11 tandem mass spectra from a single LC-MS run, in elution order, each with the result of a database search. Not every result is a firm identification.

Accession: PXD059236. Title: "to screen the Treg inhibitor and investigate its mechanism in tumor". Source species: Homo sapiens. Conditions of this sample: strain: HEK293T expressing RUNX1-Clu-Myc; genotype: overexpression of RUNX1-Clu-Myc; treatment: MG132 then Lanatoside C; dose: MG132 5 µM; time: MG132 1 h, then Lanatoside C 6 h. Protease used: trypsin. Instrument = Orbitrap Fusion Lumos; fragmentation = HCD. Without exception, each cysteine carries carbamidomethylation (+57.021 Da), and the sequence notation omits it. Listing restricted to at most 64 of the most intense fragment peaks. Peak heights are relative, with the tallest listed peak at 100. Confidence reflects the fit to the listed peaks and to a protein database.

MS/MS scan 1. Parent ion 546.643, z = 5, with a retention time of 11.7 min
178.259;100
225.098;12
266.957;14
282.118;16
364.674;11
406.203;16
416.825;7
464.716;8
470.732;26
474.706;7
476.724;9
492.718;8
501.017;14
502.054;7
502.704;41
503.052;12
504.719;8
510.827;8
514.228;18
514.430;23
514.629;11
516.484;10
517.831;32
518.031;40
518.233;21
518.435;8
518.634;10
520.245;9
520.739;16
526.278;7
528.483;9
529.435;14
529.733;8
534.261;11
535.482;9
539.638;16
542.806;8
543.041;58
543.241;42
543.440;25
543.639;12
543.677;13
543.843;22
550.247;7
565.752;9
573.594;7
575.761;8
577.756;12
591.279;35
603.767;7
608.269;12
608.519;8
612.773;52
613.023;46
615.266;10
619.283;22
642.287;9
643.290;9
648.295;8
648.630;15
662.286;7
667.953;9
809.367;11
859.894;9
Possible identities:
#1 SGHSGSHHSHTTSQGRSDASHGQSGSR (90%)
Calculated mass: 2728.1795 Da; Intensity explained: 41%; Cleavages seen: 11 of 26; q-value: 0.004; Source protein: Filaggrin (FLG, P20930)
Assigned peaks:
b3: 282.118
y7^2: 364.674
y4: 406.203
y25^5: 517.831
y25^5 M+1: 518.031
y25^5 M+2: 518.233
y25^5 M+3: 518.435
y5: 534.261
precursor-H2O^5: 543.041
precursor-NH3^5: 543.241
precursor-NH3^5 M+1: 543.440
precursor-NH3^5 M+2: 543.639
precursor-NH3^5 M+3: 543.843
y17^3: 573.594
y6: 591.279
b18^3: 615.266
y18^3: 619.283
y13-H2O^2: 642.287
y19^3: 648.295
y19^3 M+1: 648.630
b20^3: 667.953
y16^2: 809.367
y17^2: 859.894

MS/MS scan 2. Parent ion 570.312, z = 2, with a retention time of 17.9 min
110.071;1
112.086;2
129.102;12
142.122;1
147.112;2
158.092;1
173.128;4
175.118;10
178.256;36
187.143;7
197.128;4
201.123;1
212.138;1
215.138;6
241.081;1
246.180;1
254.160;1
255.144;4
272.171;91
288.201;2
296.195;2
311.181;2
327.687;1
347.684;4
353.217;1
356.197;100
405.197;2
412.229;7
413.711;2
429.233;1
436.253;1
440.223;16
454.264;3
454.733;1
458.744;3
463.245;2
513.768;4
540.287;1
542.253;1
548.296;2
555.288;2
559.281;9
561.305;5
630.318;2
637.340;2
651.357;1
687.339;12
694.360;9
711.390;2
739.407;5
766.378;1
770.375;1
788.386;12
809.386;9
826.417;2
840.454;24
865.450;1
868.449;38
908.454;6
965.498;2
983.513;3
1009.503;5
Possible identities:
#1 ITVDGPREPR (99%)
Calculated mass: 1138.6095 Da; Intensity explained: 76%; Cleavages seen: 8 of 9; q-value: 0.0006; Source protein: Runt-related transcription factor 1 (RUNX1, Q01196)
Assigned peaks:
immonium R-NH3: 112.086
y1-NH3: 158.092
int(TV-CO): 173.128
y1: 175.118
a2: 187.143
b2-H2O: 197.128
int(TV): 201.123
b2: 215.138
y2-H2O: 254.160
y2-NH3: 255.144
y2: 272.171
b3-H2O: 296.195
int(GPR): 311.181
y5^2: 327.687
y6-NH3^2: 347.684
y6^2: 356.197
y7-NH3^2: 405.197
y7^2: 413.711
b4: 429.233
int(GPRE): 440.223
y8-NH3^2: 454.733
y8^2: 463.245
y9^2: 513.768
y4-NH3: 540.287
precursor-H2O^2: 561.305
y5-NH3: 637.340
y6-NH3: 694.360
y6: 711.390
b7: 739.407
y7-NH3: 809.386
y7: 826.417
a8: 840.454
b8: 868.449
y8-NH3: 908.454
b9: 965.498
y9-NH3: 1009.503

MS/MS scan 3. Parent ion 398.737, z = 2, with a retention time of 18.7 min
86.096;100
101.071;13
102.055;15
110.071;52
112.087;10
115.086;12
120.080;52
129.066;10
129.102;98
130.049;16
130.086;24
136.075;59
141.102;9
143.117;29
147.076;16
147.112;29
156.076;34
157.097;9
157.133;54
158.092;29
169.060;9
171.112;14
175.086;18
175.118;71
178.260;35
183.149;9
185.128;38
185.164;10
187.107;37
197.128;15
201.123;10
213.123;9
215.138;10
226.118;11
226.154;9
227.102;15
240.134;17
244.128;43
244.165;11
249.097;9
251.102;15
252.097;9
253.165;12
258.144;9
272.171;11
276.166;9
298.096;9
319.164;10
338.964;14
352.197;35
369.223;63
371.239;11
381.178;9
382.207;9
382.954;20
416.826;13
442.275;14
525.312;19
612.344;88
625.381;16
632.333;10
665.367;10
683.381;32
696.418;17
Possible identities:
#1 PLGSLGPR (40%)
#2 SPVALGPR (10%)
The evidence is split between these peptides.
Assigned peaks (top candidate):
immonium L/I: 86.096
immonium R-NH3: 112.087
y1-NH3: 158.092
y1: 175.118
a2: 183.149
y2: 272.171
y4: 442.275
b6: 525.312

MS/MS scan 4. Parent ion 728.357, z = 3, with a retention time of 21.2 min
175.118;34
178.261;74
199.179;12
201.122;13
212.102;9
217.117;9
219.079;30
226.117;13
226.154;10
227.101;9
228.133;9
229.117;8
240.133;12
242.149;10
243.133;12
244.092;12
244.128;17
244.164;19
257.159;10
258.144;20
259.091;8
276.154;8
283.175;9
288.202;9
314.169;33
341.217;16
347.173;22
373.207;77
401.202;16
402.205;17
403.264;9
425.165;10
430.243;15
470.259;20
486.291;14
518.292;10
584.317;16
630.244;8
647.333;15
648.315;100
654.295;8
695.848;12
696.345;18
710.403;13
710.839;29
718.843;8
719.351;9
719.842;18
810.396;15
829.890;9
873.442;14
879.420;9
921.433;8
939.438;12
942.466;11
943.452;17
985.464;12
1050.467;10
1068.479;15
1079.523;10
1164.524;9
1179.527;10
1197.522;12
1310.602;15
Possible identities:
#1 LKQM(ox)EVQLEEEYEDKQK (99%)
Calculated mass: 2182.0464 Da; Intensity explained: 20%; Cleavages seen: 9 of 16; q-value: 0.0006; Source protein: Unconventional myosin-XVIIIa (MYO18A, Q92614)
Assigned peaks:
y2-H2O: 257.159
y2-NH3: 258.144
int(VQL): 341.217
y3: 403.264
int(EVQL): 470.259
y4: 518.292
y5: 647.333
y11^2: 719.842
y6: 810.396
b7: 873.442
y7-H2O: 921.433
y7: 939.438
y8-H2O: 1050.467
y8: 1068.479
y9: 1197.522
y10: 1310.602

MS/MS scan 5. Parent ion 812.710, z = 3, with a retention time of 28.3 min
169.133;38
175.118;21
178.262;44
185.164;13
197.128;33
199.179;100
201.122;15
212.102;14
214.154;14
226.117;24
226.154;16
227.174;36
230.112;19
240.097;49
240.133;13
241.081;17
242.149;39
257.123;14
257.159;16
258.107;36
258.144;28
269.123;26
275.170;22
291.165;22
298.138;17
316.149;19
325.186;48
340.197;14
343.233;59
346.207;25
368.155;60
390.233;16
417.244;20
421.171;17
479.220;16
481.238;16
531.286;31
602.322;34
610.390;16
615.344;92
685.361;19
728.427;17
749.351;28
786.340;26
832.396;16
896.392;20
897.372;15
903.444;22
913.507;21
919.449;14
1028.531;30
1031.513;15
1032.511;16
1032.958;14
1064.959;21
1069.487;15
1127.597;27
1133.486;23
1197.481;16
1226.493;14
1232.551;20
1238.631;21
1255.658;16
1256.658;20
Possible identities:
#1 ILQEYVEHQVDDAM(ox)M(ox)ANAAQK (90%)
Calculated mass: 2435.1097 Da; Intensity explained: 30%; Cleavages seen: 9 of 20; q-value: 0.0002; Source protein: Asparagine synthetase [glutamine-hydrolyzing] (ASNS, P08243)
Assigned peaks:
a2: 199.179
b2: 227.174
int(ANA): 257.123
y2-H2O: 257.159
y2-NH3: 258.144
y2: 275.170
y3: 346.207
y4: 417.244
int(QEY): 421.171
y5: 531.286
y6: 602.322
y7-CH4SO: 685.361
y7: 749.351
y8-CH4SO: 832.396
y8: 896.392
y11-CH4SO: 1133.486
y11: 1197.481
y12-CH4SO: 1232.551

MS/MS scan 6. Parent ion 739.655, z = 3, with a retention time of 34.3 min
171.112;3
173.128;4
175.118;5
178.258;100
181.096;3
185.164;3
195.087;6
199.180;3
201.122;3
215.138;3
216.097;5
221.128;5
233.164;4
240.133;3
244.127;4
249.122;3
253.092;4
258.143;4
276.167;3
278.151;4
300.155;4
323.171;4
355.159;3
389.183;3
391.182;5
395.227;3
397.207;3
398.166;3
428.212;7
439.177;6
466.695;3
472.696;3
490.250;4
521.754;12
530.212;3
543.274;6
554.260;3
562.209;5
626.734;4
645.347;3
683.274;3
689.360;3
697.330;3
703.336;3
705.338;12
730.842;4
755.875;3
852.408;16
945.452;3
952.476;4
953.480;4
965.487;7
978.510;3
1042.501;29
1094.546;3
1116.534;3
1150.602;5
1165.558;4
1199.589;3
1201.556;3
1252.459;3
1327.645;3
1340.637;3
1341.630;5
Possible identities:
#1 HDKYM(ox)ADMDELFSQVDEK (80%)
#2 HDKYMADM(ox)DELFSQVDEK (5%)
The fragments leave the site open.
Source protein: E3 ubiquitin-protein ligase CHIP (STUB1, Q9UNE7)
Assigned peaks (top candidate):
b2: 253.092
y2-H2O: 258.143
y3: 391.182
b7^2: 439.177
y4: 490.250
b9^2: 562.209
b10^2: 626.734
b11^2: 683.274
y6: 705.338
y7: 852.408
y8: 965.487
y9: 1094.546
b10: 1252.459

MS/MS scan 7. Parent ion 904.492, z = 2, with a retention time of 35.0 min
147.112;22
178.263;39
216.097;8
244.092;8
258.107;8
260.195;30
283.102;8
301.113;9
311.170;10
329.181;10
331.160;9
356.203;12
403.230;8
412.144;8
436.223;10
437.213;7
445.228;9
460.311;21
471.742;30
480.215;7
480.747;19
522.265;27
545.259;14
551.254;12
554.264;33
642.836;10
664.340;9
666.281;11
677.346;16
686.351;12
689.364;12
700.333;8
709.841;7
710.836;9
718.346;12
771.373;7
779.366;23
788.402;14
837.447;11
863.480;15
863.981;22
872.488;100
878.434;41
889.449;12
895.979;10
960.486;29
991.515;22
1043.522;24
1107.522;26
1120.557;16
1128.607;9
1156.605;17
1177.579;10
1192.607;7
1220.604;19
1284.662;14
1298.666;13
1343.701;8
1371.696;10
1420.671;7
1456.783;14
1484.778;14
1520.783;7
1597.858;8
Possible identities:
#1 QARPTYATAM(ox)LQSLLK (99%)
Calculated mass: 1806.9662 Da; Intensity explained: 54%; Cleavages seen: 10 of 15; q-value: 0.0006; Source protein: Unconventional myosin-VI (MYO6, Q9UM54)
Assigned peaks:
y1: 147.112
y2: 260.195
int(LQS-H2O): 311.170
int(LQS): 329.181
b3: 356.203
b8^2: 445.228
y4: 460.311
b9-H2O^2: 471.742
b9^2: 480.747
b10-H2O^2: 545.259
b10^2: 554.264
b6-NH3: 700.333
b13-NH3^2: 709.841
b13^2: 718.346
b7-NH3: 771.373
b7: 788.402
precursor-CH4SO^2: 872.488
b8: 889.449
precursor-NH3^2: 895.979
b9: 960.486
b10-CH4SO: 1043.522
b10: 1107.522
b11-CH4SO: 1156.605
a11: 1192.607
b11: 1220.604
b12-CH4SO: 1284.662
b13-CH4SO: 1371.696
b14-CH4SO: 1484.778
b15-CH4SO: 1597.858

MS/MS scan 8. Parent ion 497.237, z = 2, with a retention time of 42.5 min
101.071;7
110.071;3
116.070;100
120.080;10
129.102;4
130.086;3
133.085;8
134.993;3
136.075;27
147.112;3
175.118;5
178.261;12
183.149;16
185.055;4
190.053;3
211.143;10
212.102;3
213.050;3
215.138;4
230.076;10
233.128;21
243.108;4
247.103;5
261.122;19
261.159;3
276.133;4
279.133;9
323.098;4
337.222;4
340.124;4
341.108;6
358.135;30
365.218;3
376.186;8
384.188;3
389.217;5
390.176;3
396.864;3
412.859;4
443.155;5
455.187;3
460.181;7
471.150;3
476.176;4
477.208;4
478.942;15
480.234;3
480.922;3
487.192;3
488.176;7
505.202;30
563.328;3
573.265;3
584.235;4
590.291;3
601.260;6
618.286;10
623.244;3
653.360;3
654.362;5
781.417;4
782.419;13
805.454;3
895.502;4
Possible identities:
#1 KDCTLDNK (90%)
Calculated mass: 992.4597 Da; Intensity explained: 16%; Cleavages seen: 4 of 7; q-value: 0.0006; Source protein: Protein-tyrosine kinase 2-beta (PTK2B, Q14289)
Assigned peaks:
y1-H2O: 129.102
y1-NH3: 130.086
y1: 147.112
y2: 261.159
y3: 376.186
a4: 477.208
b4-H2O: 487.192
b4-NH3: 488.176
b4: 505.202
a5: 590.291
b5-NH3: 601.260
b5: 618.286

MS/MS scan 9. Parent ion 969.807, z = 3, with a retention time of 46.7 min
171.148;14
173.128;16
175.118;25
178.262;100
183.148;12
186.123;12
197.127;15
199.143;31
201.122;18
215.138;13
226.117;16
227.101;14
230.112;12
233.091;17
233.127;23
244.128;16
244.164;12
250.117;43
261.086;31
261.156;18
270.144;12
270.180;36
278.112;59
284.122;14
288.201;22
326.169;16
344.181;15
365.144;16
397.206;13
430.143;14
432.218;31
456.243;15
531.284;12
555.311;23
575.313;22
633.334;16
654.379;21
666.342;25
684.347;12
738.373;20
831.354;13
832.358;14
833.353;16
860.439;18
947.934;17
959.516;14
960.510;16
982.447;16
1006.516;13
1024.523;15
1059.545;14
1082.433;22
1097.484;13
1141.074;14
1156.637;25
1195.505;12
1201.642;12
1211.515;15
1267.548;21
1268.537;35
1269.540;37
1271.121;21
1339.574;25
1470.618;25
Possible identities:
#1 VVALGDVPDGTVVTVM(ox)AGNDENYSAELR (90%)
Calculated mass: 2906.3968 Da; Intensity explained: 20%; Cleavages seen: 10 of 27; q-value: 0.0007; Source protein: Runt-related transcription factor 3 (RUNX3, Q13761)
Assigned peaks:
a2: 171.148
y1: 175.118
b2: 199.143
b3: 270.180
y2: 288.201
b6: 555.311
y5: 575.313
b7: 654.379
y6: 738.373
b11-H2O: 1006.516
b11: 1024.523
y11: 1267.548

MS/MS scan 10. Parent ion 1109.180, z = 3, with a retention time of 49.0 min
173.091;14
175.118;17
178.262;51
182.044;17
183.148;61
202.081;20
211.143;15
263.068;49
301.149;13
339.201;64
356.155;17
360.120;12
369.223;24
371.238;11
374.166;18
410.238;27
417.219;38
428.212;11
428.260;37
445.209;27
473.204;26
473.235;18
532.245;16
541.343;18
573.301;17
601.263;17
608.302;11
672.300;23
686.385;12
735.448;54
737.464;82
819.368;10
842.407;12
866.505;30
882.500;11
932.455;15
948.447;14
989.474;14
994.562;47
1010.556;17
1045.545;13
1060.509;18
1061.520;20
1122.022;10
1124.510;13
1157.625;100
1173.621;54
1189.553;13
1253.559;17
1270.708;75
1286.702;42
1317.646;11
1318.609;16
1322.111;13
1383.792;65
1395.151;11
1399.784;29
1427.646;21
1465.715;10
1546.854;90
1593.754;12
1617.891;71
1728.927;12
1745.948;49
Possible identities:
#1 ATSNVFAMFDQSQIQEFKEAFNM(ox)IDQNR (90%)
Calculated mass: 3324.5180 Da; Intensity explained: 15%; Cleavages seen: 8 of 27; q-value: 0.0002
Assigned peaks:
b2: 173.091
y1: 175.118
b4-H2O: 356.155
b4: 374.166
y3: 417.219
b5: 473.235
y4: 532.245
y7-CH4SO: 842.407
y8-CH4SO: 989.474
y9-CH4SO: 1060.509
y9-CH4SO M+1: 1061.520
y9: 1124.510
y10-CH4SO: 1189.553
y10: 1253.559
y11-CH4SO: 1317.646
y13-CH4SO: 1593.754

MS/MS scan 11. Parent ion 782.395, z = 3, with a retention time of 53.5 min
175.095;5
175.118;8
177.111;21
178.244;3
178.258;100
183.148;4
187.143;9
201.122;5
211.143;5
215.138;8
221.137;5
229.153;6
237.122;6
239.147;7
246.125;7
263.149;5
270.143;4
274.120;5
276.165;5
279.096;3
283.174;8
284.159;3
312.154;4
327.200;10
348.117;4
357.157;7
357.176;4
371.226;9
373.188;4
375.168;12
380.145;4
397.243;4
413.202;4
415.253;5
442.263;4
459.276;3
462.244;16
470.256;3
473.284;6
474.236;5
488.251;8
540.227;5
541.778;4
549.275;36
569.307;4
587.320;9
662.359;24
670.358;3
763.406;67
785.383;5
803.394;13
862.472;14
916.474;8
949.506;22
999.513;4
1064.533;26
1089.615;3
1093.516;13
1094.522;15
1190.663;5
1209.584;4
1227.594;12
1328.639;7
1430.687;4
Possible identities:
#1 LTCLVTDLTTYDSVTISWTR (99%)
Calculated mass: 2344.1621 Da; Intensity explained: 55%; Cleavages seen: 17 of 19; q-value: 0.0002
Assigned peaks:
y1: 175.118
a2: 187.143
int(VT): 201.122
b2: 215.138
int(CL-CO): 246.125
int(CL): 274.120
y2: 276.165
int(YD): 279.096
b3-H2O: 357.157
int(CLV): 373.188
b3: 375.168
int(TYD): 380.145
y3: 462.244
int(TCLV): 474.236
b4: 488.251
y4: 549.275
b5-H2O: 569.307
b5: 587.320
y5: 662.359
b6-H2O: 670.358
y6: 763.406
b7-H2O: 785.383
b7: 803.394
y7: 862.472
b8: 916.474
y8: 949.506
b9-H2O: 999.513
y9: 1064.533
y10-H2O: 1209.584
y10: 1227.594
y11: 1328.639